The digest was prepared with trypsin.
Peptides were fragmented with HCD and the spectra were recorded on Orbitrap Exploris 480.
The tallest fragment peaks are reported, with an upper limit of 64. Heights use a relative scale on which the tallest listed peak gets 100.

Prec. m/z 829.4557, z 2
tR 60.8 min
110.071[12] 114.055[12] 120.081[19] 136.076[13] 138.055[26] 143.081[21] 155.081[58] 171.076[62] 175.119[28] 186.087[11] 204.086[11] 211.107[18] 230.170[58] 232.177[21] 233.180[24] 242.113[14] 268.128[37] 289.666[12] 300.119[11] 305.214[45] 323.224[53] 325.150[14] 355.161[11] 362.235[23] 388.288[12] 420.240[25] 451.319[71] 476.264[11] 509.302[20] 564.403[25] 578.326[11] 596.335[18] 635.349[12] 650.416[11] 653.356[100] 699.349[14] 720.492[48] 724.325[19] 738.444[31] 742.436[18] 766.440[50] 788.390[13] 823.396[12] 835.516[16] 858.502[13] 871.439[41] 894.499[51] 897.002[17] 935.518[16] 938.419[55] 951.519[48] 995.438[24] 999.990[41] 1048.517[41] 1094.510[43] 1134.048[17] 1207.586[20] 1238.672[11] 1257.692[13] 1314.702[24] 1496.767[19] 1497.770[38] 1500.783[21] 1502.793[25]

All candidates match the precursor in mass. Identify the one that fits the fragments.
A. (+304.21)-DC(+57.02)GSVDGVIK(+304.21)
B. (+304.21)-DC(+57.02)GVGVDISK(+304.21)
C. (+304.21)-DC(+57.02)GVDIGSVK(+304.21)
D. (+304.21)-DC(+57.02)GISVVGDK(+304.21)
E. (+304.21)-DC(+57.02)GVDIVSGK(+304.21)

(+304.21)-DC(+57.02)GSVDGVIK(+304.21), labeled A. Matching b and y ions: 12 for A, 4 for B, 4 for C, 4 for D and 4 for E.

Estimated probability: 99%
Fragment assignments: 451.319 [y(1)] | 938.419 [b(6)] | 720.492 [y(4)] | 305.214 [tag ion] | 1094.510 [b(8)] | 564.403 [y(2)] | 420.240 [b(1)] | 995.438 [b(7)] | 1207.586 [b(9)] | 724.325 [b(4)] | 835.516 [y(5)] | 823.396 [b(5)] | 1238.672 [y(9)]